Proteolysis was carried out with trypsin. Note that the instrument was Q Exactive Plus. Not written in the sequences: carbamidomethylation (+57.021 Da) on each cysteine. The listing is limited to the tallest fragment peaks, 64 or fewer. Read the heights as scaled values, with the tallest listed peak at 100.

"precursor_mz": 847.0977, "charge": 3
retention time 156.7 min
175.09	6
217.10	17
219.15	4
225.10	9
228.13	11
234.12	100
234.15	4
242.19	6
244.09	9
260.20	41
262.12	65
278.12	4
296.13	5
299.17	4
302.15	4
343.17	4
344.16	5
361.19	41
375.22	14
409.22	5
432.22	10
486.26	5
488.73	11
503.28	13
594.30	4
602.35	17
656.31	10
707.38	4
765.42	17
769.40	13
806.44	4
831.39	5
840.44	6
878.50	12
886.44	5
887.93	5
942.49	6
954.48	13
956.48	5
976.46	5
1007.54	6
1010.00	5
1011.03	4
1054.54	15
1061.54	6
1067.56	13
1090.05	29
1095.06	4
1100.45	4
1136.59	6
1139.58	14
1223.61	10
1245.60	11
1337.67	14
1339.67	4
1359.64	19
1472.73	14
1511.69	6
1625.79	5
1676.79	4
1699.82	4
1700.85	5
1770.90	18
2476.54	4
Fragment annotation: 260.20 y2, 375.22 y3, 503.28 y4, 602.35 y5, 765.42 y6, 878.50 y7, 1007.54 y8, 1245.60 y10, 1359.64 y11, 1472.73 y12, 1770.90 y15, 942.49 y16^2, 1011.03 y17^2, 1054.54 y18^2, 1090.05 y19^2, 1139.58 y20^2, 262.12 b2, 361.19 b3, 432.22 b4, 656.31 b6, 769.40 b7, 840.44 b8, 954.48 b9, 1067.56 b10, 831.39 b15^2, 887.93 b16^2, 242.19 y2-H2O, 486.26 y4-NH3, 344.16 b3-NH3, 1010.00 b18-H2O^2, 234.12 a2, 225.10 int(SH), 228.13 int(NI), 244.09 int(QD), 278.12 int(ASH-H2O), 296.13 int(ASH), 299.17 int(IAN), 409.22 int(ASHI)
Proposed sequence: NFVASHIANILNSEELYVQDLK with a sodium ion in place of a proton (+21.982 Da); the site is not settled
Conf.: 0.90
Precursor neutral mass: 2538.271 Da